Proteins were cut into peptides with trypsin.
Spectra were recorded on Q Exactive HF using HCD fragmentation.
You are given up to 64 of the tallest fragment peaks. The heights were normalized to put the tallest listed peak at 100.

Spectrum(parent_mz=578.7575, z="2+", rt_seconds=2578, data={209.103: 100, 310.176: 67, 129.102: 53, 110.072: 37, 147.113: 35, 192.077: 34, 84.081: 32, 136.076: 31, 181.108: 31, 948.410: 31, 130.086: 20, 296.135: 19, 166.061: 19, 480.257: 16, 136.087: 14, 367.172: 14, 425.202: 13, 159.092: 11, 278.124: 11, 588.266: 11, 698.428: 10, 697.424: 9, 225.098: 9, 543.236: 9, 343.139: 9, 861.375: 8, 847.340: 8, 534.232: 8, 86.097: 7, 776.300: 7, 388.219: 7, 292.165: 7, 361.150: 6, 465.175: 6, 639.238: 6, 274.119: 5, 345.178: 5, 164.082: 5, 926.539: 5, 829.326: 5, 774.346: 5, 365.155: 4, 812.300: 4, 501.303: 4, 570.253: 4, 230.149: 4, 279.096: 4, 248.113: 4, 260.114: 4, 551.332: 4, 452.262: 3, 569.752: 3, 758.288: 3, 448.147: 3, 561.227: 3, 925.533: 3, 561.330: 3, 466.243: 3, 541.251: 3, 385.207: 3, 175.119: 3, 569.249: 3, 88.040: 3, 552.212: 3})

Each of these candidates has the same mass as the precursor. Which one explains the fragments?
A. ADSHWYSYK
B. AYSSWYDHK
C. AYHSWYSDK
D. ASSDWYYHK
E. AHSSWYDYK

Final answer: E, AHSSWYDYK. Looking at matched b and y ions, we get 4 for A, 2 for B, 2 for C, 2 for D and 12 for E.

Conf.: 99%
Peak identities: y_1 147.113, y_2 310.176, y_3 425.202, y_4 588.266, y_5 774.346, y_6 861.375, y_7 948.410, y_8++ 543.236, b_2 209.103, b_3 296.135, b_5 569.249, b_7 847.340, y_1-H2O 129.102, y_1-NH3 130.086, y_2-H2O 292.165, y_4-H2O 570.253, y_8-H2O++ 534.232, b_3-H2O 278.124, b_4-H2O 365.155, b_7-H2O 829.326, a_2 181.108, a_5 541.251, parent-H2O++ 569.752, int. HS 225.098, int. SW 274.119, int. YD 279.096, int. SSW-H2O 343.139, int. SSW 361.150, int. WYD 465.175, int. SWYD 552.212, imm. K-NH3 84.081, imm. D 88.040, imm. H 110.072, imm. Y 136.076, imm. W 159.092